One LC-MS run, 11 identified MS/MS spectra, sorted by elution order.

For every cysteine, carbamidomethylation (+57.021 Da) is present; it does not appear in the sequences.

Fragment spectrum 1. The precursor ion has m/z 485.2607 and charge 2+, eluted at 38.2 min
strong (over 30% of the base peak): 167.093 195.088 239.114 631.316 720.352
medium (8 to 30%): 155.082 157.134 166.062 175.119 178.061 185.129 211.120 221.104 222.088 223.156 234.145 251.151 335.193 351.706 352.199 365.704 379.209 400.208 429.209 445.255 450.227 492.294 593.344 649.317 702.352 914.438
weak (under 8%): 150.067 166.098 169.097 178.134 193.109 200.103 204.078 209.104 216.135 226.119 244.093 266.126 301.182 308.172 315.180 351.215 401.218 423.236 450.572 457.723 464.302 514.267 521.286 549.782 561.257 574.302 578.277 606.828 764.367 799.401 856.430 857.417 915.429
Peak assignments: 175.12 y(1), 400.21 y(8)^2+, 445.26 y(4), 574.30 y(5), 631.32 y(6), 702.35 y(7), 799.40 y(8), 856.43 y(9)
Proposed peptides:
1. LGPAGEAQAR	good, 90%
Further peaks fit a co-eluting peptide: THIALGHAAQDTSK, charge 3, m/z 483.92; its peaks: 234.15 y(2), 239.11 b(2), 335.19 y(3), 352.20 b(3), 423.24 b(4), 578.28 y(5), 593.34 b(6), 649.32 y(6), 720.35 y(7), 857.42 y(8), 914.44 y(9)

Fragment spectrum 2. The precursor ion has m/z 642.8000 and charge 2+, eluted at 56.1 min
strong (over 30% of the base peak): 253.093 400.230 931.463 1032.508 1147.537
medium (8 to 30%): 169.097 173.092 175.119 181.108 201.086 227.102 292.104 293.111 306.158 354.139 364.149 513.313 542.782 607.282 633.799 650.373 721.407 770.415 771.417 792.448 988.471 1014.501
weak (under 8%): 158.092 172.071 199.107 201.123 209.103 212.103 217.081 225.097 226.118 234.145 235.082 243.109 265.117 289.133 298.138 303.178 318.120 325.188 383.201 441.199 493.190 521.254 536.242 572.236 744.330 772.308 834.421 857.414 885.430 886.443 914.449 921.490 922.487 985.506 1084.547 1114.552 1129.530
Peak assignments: 158.09 y(1)-NH3, 173.09 int. AT, 175.12 y(1), 199.11 int. TP, 212.10 int. PN, 217.08 int. DT, 225.10 a(2), 235.08 b(2)-H2O, 253.09 b(2), 289.13 y(2)-NH3, 306.16 y(2), 325.19 int. PNI, 354.14 b(3), 536.24 y(4), 607.28 y(5), 633.80 prec-H2O^2+, 834.42 y(7), 931.46 y(8), 1014.50 y(9)-H2O, 1032.51 y(9), 1129.53 y(10)-H2O, 1147.54 y(10)
Proposed peptides:
1. HDTPNIATEMR	firm, 99%
Further peaks fit a co-eluting peptide: AEYEAAHIPGAR, charge 2, m/z 642.82; its peaks: 201.09 b(2), 303.18 y(3), 364.15 b(3), 400.23 y(4), 493.19 b(4), 513.31 y(5), 650.37 y(6), 721.41 y(7), 792.45 y(8), 921.49 y(9), 1084.55 y(10)

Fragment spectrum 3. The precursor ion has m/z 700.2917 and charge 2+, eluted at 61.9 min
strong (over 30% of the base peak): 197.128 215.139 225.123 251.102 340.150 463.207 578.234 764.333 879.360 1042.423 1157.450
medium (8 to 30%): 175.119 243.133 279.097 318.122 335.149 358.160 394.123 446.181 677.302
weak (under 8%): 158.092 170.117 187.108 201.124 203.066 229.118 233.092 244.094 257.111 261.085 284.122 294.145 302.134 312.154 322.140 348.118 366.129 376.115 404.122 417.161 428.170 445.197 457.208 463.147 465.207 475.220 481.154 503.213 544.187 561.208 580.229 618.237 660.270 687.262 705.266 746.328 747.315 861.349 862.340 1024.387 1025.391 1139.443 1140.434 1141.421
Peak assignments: 158.09 y(1)-NH3, 175.12 y(1), 187.11 int. SV, 201.12 int. ID-CO, 203.07 int. DS, 215.14 a(2), 225.12 b(2)-H2O, 229.12 int. ID, 243.13 b(2), 244.09 int. DQ, 251.10 int. DY-CO, 279.10 int. DY, 284.12 int. DSV-H2O, 302.13 int. DSV, 318.12 y(2)-NH3, 335.15 y(2), 340.15 b(3)-H2O, 348.12 int. YDS-H2O, 358.16 b(3), 366.13 int. YDS, 394.12 int. DYD, 404.12 int. DQC, 417.16 int. DSVD, 445.20 y(3)-H2O, 446.18 y(3)-NH3, 463.21 y(3), 481.15 int. DYDS, 503.21 b(4)-H2O, 561.21 y(4)-NH3, 578.23 y(4), 618.24 b(5)-H2O, 660.27 y(5)-NH3, 677.30 y(5), 705.27 b(6)-H2O, 746.33 y(6)-H2O, 764.33 y(6), 861.35 y(7)-H2O, 862.34 y(7)-NH3, 879.36 y(7), 1025.39 y(8)-NH3, 1042.42 y(8), 1139.44 y(9)-H2O, 1157.45 y(9)
Proposed peptides:
1. EIDYDSVDQCR	firm, 99%

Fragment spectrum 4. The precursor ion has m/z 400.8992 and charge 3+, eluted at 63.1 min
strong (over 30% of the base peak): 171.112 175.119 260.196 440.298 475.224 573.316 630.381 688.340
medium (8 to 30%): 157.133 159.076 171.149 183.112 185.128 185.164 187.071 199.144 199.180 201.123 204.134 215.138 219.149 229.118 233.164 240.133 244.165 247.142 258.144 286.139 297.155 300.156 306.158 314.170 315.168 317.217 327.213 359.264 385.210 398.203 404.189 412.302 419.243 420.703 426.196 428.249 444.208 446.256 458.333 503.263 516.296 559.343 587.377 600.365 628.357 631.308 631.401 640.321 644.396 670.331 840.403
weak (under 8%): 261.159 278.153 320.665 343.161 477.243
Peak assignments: 240.13 b(2)-H2O, 258.14 b(2), 260.20 y(2), 297.16 b(3)-H2O, 315.17 b(3), 359.26 y(3), 426.20 b(4)-H2O, 444.21 b(4), 458.33 y(4), 587.38 y(5), 644.40 y(6)
Proposed peptides:
1. EKGEIGEVVLK	firm, 99%

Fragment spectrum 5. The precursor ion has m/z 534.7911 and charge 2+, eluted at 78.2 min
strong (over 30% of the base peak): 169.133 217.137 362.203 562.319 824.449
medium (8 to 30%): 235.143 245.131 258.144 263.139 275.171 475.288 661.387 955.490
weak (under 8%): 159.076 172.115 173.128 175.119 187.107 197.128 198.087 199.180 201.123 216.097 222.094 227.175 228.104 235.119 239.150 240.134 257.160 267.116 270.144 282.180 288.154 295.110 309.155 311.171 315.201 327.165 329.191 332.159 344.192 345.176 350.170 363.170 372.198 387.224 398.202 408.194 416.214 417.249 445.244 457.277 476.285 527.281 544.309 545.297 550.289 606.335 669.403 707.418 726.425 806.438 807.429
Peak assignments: 173.13 int. SL-CO, 187.11 int. VS, 198.09 int. SQ-H2O, 201.12 int. SL, 216.10 int. SQ, 217.14 a(2), 235.14 int. YV-CO, 245.13 b(2), 257.16 y(2)-H2O, 258.14 y(2)-NH3, 263.14 int. YV, 267.12 int. MY-CO, 270.14 int. SLS-H2O, 275.17 y(2), 288.15 int. SLS, 295.11 int. MY, 332.16 int. YVS-H2O, 344.19 y(3)-H2O, 345.18 y(3)-NH3, 350.17 int. YVS, 362.20 y(3), 387.22 int. VSLS, 408.19 b(3), 416.21 int. SLSQ, 457.28 y(4)-H2O, 475.29 y(4), 544.31 y(5)-H2O, 545.30 y(5)-NH3, 562.32 y(5), 661.39 y(6), 806.44 y(7)-H2O, 807.43 y(7)-NH3, 824.45 y(7), 955.49 y(8)
Proposed peptides:
1. LMYVSLSQK	firm, 99%

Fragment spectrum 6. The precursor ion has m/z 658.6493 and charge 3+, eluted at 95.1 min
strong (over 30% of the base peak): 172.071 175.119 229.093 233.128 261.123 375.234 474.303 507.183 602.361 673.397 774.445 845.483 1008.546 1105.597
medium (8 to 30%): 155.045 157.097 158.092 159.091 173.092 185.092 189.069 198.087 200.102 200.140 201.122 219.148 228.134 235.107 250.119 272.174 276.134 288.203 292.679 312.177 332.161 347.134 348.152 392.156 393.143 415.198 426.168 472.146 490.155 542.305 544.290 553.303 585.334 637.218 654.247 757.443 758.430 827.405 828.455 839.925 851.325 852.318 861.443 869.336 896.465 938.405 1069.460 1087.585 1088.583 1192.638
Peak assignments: 155.05 b(2)-NH3, 157.10 int. SP-CO, 158.09 y(1)-NH3, 172.07 b(2), 173.09 int. AT, 175.12 y(1), 185.09 int. SP, 200.10 int. AQ, 200.14 int. QV-CO, 201.12 int. SL, 228.13 int. QV, 229.09 b(3), 233.13 int. PY-CO, 235.11 int. YA, 261.12 int. PY, 276.13 int. FQ, 288.20 y(2), 292.68 y(5)-H2O^2+, 332.16 int. PYA, 348.15 int. SPY, 375.23 y(3), 392.16 b(4), 393.14 int. GGYD, 426.17 int. YDF, 474.30 y(4), 490.16 b(5)-NH3, 507.18 b(5), 553.30 y(10)^2+, 585.33 y(5)-NH3, 602.36 y(5), 637.22 b(6)-NH3, 654.25 b(6), 673.40 y(6), 774.45 y(7), 828.46 y(8)-NH3, 845.48 y(8), 851.33 b(8)-H2O, 852.32 b(8)-NH3, 869.34 b(8), 1008.55 y(9), 1087.59 y(10)-H2O, 1088.58 y(10)-H2O 13C, 1105.60 y(10), 1192.64 y(11)
Proposed peptides:
1. NGGYDFQSPYATAQVSLR	firm, 99%

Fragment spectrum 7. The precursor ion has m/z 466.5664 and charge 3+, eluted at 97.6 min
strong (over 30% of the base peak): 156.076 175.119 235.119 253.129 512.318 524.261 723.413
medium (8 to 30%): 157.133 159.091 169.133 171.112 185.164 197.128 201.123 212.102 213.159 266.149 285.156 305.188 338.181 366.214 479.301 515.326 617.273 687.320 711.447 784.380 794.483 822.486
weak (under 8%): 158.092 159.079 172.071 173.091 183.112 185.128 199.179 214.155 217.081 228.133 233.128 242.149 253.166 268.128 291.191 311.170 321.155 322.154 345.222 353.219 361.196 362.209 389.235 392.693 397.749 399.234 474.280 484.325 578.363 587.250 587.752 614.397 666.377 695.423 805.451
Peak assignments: 158.09 y(1)-NH3, 159.09 Imm-W, 175.12 y(1), 228.13 b(2), 268.13 b(3)-NH3, 285.16 b(3), 321.16 y(2)-NH3, 338.18 y(2), 392.69 y(5)^2+, 524.26 y(3), 687.32 y(4), 784.38 y(5)
Proposed peptides:
1. INGLDTPYWYR	firm, 99%

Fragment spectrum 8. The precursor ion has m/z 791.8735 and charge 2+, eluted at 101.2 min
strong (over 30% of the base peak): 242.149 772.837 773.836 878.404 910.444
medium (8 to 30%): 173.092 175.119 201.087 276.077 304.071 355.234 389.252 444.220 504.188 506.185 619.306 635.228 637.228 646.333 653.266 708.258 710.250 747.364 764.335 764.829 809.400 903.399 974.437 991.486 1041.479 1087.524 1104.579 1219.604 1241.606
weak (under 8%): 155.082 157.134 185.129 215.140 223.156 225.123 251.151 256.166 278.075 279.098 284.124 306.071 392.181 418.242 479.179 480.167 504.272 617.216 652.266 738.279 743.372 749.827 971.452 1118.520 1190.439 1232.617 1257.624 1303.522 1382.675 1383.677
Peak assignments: 173.09 a(2), 175.12 y(1), 201.09 b(2), 389.25 y(3), 392.18 int. YDL, 479.18 b(4), 504.27 y(4), 619.31 y(5), 747.36 y(6), 878.40 y(7), 991.49 y(8), 1104.58 y(9), 1219.60 y(10), 1382.68 y(11), 1383.68 y(11) 13C
Proposed peptides:
1. AEYDLLMQDDTLR	firm, 99%

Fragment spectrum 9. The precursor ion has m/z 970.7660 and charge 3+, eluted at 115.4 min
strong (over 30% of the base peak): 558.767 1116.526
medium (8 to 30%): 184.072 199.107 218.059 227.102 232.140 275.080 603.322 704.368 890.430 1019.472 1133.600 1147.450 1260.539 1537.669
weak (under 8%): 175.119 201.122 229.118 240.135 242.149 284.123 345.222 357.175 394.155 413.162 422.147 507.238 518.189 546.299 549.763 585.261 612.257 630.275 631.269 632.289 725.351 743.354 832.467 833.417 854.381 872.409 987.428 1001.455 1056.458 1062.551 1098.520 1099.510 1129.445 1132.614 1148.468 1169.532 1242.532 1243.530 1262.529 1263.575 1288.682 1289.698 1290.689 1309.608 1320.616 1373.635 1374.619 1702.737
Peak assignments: 175.12 y(1), 199.11 int. PE-CO, 201.12 int. LD-CO, 218.06 int. GC, 227.10 int. PE, 229.12 int. LD, 232.14 y(2), 242.15 b(3), 275.08 int. GCG, 284.12 int. PEG, 345.22 y(3), 357.18 b(4), 422.15 int. GCGF, 518.19 int. IEDC, 546.30 y(5), 549.76 y(11)-H2O^2+, 558.77 y(11)^2+, 603.32 y(6), 612.26 b(7)-H2O, 630.28 b(7), 704.37 y(7), 725.35 b(8)-H2O, 743.35 b(8), 833.42 y(8), 854.38 b(9)-H2O, 890.43 y(9), 987.43 b(10), 1001.46 y(10)-H2O, 1019.47 y(10), 1098.52 y(11)-H2O, 1116.53 y(11), 1129.45 b(11)-H2O, 1147.45 b(11), 1242.53 b(12)-H2O, 1243.53 b(12)-H2O 13C, 1260.54 b(12), 1320.62 y(13), 1373.64 b(13), 1537.67 y(15)
Proposed peptides:
1. AGLDGSEIEDCIIGCGFPEGETGSNIGR	firm, 99%

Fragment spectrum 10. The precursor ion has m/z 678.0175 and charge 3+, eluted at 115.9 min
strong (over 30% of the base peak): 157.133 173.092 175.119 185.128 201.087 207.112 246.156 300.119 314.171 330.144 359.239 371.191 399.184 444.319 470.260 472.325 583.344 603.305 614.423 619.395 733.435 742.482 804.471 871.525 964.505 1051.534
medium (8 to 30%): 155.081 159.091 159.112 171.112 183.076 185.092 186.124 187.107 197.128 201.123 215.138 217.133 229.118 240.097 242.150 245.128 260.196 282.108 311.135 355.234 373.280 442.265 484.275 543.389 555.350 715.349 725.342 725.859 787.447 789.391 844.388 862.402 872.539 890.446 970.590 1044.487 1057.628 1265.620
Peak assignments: 157.13 a(2), 175.12 y(1), 185.13 b(2), 246.16 y(2), 282.11 int. PSD-H2O, 300.12 int. PSD, 314.17 b(3), 359.24 y(3), 371.19 int. AELG, 399.18 int. VPSD, 472.33 y(4), 484.28 b(5), 555.35 a(6), 583.34 b(6), 619.40 y(5), 733.44 y(6), 787.45 y(7)-NH3, 804.47 y(7), 964.51 y(8), 1051.53 y(9), 1265.62 y(11)
Proposed peptides:
1. LAELGVPSDVSCANFILAR	good, 90%
Further peaks fit a co-eluting peptide: EAFAGKEELSVEQAVALIK, charge 3, m/z 678.03; its peaks: 201.09 b(2), 260.20 y(2), 373.28 y(3), 444.32 y(4), 543.39 y(5), 614.42 y(6), 742.48 y(7), 871.53 y(8), 970.59 y(9), 1057.63 y(10)

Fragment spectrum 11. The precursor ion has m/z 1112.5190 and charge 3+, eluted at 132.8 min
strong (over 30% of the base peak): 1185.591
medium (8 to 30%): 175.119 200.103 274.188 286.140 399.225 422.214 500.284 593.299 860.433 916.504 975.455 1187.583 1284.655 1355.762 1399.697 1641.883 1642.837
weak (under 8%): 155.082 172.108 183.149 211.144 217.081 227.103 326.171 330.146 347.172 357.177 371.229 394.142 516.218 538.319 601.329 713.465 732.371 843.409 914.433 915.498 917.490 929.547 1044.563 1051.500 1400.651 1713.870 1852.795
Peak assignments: 172.11 a(2), 175.12 y(1), 183.15 int. PL-CO, 200.10 b(2), 211.14 int. PL, 217.08 int. SE, 227.10 int. PE, 274.19 y(2), 286.14 int. DGL, 326.17 int. PLD, 330.15 b(3)-NH3, 347.17 b(3), 357.18 int. LDQ, 394.14 int. MFD, 399.23 int. GLDI, 500.28 y(4), 593.30 y(10)^2+, 601.33 y(5), 732.37 y(6), 843.41 y(7)-NH3, 860.43 y(7), 914.43 b(9)-NH3, 975.46 y(8), 1185.59 y(10), 1284.66 y(11), 1399.70 y(12)
Proposed peptides:
1. QAFADGLDIHAMTASEMFDVPLDQMTPEVR	good, 90%

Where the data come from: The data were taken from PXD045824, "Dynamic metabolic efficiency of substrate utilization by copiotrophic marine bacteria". The study covers Alteromonas macleodii and Ruegeria pomeroyi DSS-3. Protein extracts, tryptic digest; trap and C18 Reprosil-Gold nanoLC column, 190 min formic acid/acetonitrile gradient; Orbitrap Fusion, orbitrap MS1 at 240000 resolution, data-dependent ion-trap MS/MS, label-free. Sample conditions: strain: DSS-3; material: cells; medium: acetate. Protease used: trypsin. Recorded on Orbitrap Fusion.